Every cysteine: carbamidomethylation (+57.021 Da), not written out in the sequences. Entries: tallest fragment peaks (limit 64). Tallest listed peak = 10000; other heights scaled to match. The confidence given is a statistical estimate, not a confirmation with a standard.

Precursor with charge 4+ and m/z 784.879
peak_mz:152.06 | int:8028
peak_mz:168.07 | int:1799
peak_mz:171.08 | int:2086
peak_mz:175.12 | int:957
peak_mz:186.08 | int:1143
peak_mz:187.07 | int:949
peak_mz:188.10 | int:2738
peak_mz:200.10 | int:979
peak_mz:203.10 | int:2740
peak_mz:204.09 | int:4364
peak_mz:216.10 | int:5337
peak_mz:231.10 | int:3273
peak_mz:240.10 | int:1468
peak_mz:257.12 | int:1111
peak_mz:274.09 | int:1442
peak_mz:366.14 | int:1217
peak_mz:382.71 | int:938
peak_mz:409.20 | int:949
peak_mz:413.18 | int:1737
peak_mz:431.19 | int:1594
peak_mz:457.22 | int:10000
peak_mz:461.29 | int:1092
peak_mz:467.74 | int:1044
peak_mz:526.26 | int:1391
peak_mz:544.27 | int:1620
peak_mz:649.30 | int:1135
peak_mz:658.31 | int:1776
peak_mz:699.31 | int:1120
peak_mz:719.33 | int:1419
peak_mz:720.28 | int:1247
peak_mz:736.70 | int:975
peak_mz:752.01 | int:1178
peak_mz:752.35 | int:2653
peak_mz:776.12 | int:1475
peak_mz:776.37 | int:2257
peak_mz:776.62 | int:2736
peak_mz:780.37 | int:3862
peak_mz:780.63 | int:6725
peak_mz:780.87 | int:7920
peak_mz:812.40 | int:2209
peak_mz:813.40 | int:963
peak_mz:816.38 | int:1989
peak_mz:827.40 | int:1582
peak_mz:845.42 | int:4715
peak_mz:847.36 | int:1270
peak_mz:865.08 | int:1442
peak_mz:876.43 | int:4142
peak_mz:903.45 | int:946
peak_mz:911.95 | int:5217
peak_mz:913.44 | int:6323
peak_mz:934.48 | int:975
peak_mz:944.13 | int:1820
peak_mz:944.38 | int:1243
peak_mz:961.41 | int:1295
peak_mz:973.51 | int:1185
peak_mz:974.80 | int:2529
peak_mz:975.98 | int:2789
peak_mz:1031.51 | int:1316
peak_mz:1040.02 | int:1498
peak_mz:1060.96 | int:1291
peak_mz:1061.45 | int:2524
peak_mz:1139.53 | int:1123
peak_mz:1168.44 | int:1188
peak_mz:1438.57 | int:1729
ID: NTNTINNGTQQQAQSM(+15.99)TTTIKPGDDWKK, probability 0.90
Chemical formula: C129H210N40O49S
Monoisotopic mass: 3135.4891 Da
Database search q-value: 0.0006
Order not fixed by the main ion series: N1-T2, N3-T4, N7-Q10, S15-I20, P22-D25, W26-K28
Peak assignments:
* 461.29 = y3
* 845.42 = y7
* 973.51 = y8
* 812.40 = y14^2
* 876.43 = y15^2
* 911.95 = y16^2
* 975.98 = y17^2
* 1040.02 = y18^2
* 865.08 = y23^3
* 216.10 = b2
* 431.19 = b4
* 544.27 = b5
* 658.31 = b6
* 827.40 = y7-18
* 903.45 = y16-17^2
* 1031.51 = y18-17^2
* 413.18 = b4-18
* 526.26 = b5-18
* 188.10 = a2
* 780.37 = precursor-18^4
* 780.63 = precursor-17^4
* 699.31 = internal PGDDWK
* 780.87 = precursor-17^4 M+1

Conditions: The proteins underwent trypsin digestion. Fragmentation mode: HCD.